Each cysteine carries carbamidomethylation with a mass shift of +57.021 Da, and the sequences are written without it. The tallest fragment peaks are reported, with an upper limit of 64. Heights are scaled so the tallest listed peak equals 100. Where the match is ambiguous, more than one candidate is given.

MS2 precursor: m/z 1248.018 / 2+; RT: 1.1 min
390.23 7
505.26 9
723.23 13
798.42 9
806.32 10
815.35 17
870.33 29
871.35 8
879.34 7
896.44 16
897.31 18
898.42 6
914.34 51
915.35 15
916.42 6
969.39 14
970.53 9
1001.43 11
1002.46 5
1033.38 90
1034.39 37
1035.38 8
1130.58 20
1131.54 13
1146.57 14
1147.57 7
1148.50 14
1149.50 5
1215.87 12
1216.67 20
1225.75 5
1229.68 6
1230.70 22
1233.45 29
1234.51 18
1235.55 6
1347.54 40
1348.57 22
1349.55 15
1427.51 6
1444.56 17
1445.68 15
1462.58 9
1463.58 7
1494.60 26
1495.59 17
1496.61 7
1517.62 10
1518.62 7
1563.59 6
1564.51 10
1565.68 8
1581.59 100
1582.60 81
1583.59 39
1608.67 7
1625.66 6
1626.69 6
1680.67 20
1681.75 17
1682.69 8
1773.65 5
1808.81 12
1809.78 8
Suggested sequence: NGEEEQQVSFNSIYM[Oxidation]M[Oxidation]ADSGAR
How sure: confident
Other candidates: none
PTMs: oxidation on M15 and oxidation on M16 | Chemical formula: C101H155N29O41S2 | Share of listed intensity explained: 80% | Observed mass: 2494.021 Da | Order taken from the database: N1-E5, M16-A17, S19-R22
Ion assignments: {"y4": 390.23, "y5": 505.26, "y7": 723.23, "y8": 870.33, "y9": 1033.38, "y10": 1146.57, "y11": 1233.45, "y12": 1347.54, "y13": 1494.60, "y14": 1581.59, "y15": 1680.67, "y16": 1808.81, "y17++": 969.39, "b7": 815.35, "b8": 914.34, "b9": 1001.43, "b10": 1148.50, "b12": 1349.55, "b13": 1462.58, "b14": 1625.66, "y14-H2O": 1563.59, "b8-H2O": 896.44, "b8-NH3": 897.31, "b10-H2O": 1130.58, "b13-H2O": 1444.56, "b14-NH3": 1608.67, "y8 isotope": 871.35, "b8-NH3 isotope": 898.42, "b8 isotope": 915.35, "b9 isotope": 1002.46, "y9 isotope": 1034.39, "b10-H2O isotope": 1131.54, "y10 isotope": 1147.57, "b10 isotope": 1149.50, "y11 isotope": 1234.51, "y12 isotope": 1348.57, "b13-H2O isotope": 1445.68, "b13 isotope": 1463.58, "y13 isotope": 1495.59, "y14 isotope": 1582.60, "b14 isotope": 1626.69, "y15 isotope": 1681.75, "y16 isotope": 1809.78}

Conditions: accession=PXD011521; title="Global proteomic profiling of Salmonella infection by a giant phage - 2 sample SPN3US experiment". The study profiles the proteome of Salmonella enterica serovar Typhimurium cells infected with the giant phage SPN3US. It compares them with an uninfected culture at 20 minutes post infection. Each sample's gel lane was cut into six slices that were analysed separately. enzyme=trypsin. The mass spectrometer used for acquisition was LTQ Orbitrap Velos. Fragment masses are of low resolution, good to about 0.5 m/z.